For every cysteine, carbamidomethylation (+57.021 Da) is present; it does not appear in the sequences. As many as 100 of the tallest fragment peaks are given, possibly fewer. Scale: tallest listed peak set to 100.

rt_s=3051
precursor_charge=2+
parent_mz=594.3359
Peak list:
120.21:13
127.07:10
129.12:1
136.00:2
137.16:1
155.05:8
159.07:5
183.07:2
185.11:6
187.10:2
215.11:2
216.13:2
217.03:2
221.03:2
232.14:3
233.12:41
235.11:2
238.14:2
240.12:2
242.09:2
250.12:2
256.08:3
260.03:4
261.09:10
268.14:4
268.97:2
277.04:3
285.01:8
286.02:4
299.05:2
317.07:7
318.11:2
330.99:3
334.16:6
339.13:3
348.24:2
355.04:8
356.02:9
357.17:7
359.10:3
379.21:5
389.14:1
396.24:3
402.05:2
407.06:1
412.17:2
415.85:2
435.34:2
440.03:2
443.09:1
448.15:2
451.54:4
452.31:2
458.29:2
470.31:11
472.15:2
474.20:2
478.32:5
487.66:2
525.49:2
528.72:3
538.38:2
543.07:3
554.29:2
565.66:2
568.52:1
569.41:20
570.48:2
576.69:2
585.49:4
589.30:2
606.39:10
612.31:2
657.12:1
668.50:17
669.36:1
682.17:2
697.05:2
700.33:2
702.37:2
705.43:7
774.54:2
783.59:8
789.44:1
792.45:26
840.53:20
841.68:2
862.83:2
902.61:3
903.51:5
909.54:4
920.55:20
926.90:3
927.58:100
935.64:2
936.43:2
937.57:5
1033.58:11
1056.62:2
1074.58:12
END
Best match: LFSGDVVLTAR(+10), confident, 99%
Formula: C47[13C]6H88N10[15N]4O16
Precursor error: -1.1 ppm
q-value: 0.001
Protein: Carbonyl reductase [NADPH] 1 (CBR1, P16152)
Protein positions: 28-38
Species: Homo sapiens
Precursor neutral mass: 1186.657 Da
Annotation: 120.21 -> Imm-F | 185.11 -> y1 | 233.12 -> a2 | 256.08 -> y2 | 261.09 -> b2 | 339.13 -> y3-H2O | 348.24 -> b3 | 470.31 -> y4 | 569.41 -> y5 | 570.48 -> y5 M+1 | 585.49 -> precursor-H2O++ | 668.50 -> y6 | 669.36 -> y6 M+1 | 783.59 -> y7 | 840.53 -> y8 | 841.68 -> y8 M+1 | 909.54 -> y9-H2O | 927.58 -> y9 | 1056.62 -> y10-H2O | 1074.58 -> y10

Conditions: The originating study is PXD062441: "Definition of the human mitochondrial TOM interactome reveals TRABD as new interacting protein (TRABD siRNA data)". The specimen is from Homo sapiens. The study maps the human mitochondrial TOM complex interactome and identifies TRABD as a new interactor. In this dataset, HEK293 cells were treated with TRABD siRNA or non-targeting siRNA, SILAC labelled, and lysates were mixed to measure the effect of TRABD knockdown on the cellular proteome, in four biological replicates with a label switch. The protein sample was treated with trypsin for digestion. Instrument: Orbitrap Ascend, HCD. Fragment tolerance: 0.5 m/z.